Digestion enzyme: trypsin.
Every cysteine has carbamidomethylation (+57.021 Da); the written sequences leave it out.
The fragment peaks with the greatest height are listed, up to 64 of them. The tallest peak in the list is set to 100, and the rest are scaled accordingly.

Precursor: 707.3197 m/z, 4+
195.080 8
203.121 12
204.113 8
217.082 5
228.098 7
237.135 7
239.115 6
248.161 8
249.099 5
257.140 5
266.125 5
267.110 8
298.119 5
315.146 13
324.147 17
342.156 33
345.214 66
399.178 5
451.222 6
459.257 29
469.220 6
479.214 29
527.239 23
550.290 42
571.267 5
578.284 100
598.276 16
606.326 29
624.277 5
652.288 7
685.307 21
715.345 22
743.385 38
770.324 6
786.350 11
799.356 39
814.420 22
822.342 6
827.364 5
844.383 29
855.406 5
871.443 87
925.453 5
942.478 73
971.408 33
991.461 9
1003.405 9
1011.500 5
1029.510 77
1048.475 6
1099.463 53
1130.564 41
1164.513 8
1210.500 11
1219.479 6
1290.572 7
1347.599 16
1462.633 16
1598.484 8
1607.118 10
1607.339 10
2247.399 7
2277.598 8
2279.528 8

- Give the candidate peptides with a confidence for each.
  HGFHVHEFGDTTNGCTSAGAHFNPTK
Certainty: 99%

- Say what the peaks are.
  217.082: int. DT; 237.135: int. HV; 239.115: int. HE-CO; 248.161: y2; 249.099: int. HE-H2O; 266.125: int. GAH; 267.110: int. HE; 324.147: b3-H2O; 342.156: b3; 345.214: y3; 399.178: int. HFN; 451.222: a4; 459.257: y4; 479.214: b4; 550.290: a5; 578.284: b5; 606.326: y5; 715.345: b6; 743.385: y6; 814.420: y7; 844.383: b7; 871.443: y8; 925.453: y9-NH3; 942.478: y9; 991.461: b8; 1011.500: y10-H2O; 1029.510: y10; 1048.475: b9; 1130.564: y11; 1347.599: y13

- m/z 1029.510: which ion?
  The annotation at m/z 1029.510 is y10, which stands for the last 10 residues (SAGAHFNPTK), charge 1+.

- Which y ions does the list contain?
  y2, y3, y4, y5, y6, y7, y8, y9, y10, y11 and y13.

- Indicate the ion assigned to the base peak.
  That peak, m/z 578.284, is b5: the first 5 residues (HGFHV), charge 1+.

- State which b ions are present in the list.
  b3, b4, b5, b6, b7, b8 and b9.